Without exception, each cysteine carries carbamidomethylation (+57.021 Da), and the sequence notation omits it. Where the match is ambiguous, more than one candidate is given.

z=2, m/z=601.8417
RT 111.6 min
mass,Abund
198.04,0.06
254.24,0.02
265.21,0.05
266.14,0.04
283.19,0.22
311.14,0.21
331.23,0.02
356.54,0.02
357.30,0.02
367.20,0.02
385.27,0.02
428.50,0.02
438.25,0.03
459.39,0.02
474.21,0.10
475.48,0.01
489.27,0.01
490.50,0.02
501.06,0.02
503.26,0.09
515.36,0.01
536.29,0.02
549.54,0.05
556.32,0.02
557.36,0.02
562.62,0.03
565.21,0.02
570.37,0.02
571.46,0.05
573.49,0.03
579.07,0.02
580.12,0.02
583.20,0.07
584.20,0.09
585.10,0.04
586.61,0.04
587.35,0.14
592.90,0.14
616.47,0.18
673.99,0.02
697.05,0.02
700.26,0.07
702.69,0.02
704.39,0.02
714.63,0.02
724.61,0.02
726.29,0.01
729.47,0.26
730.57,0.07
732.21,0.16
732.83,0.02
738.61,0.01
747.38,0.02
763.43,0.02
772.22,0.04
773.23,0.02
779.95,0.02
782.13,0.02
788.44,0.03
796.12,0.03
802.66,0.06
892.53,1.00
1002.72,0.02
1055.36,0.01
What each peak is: 503.26 -> y(4), 616.47 -> y(5) +I, 729.47 -> y(6) +I, 892.53 -> y(7) +Y, 198.04 -> b(2) +[Delta:H(2)C(2)]-NG, 311.14 -> b(3) +I, 474.21 -> b(4) +Y, 587.35 -> b(5) +I, 700.26 -> b(6) +I, 283.19 -> a(3), 592.90 -> precursor-18^2+, 730.57 -> y(6) 13C
Hits: {"[Delta:H(2)C(2)]-NGIYIIDLQK": 0.90}
Calculated mass: 1201.6707 Da
Error: -1.5 ppm
Explained intensity: 63%
Cleavages seen: 5 of 9
Protein's organism: Staphylococcus aureus
Precursor neutral mass: 1201.669 Da
Order not fixed by the main ion series: N1-G2, D7-K10

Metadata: Origin (species): Staphylococcus aureus subsp. aureus str. Newman. Recorded for this sample: strain: Newman; material: cells; medium: chemically defined medium without methionine; treatment: methionine addition after methionine deprivation; dose: 10 mM methionine; time: 240 min after methionine addition; method: Orbitrap Elite, label-free. The sample was digested using trypsin. Precursor fragmentation: CID. Fragment masses are of low resolution, good to about 0.5 m/z.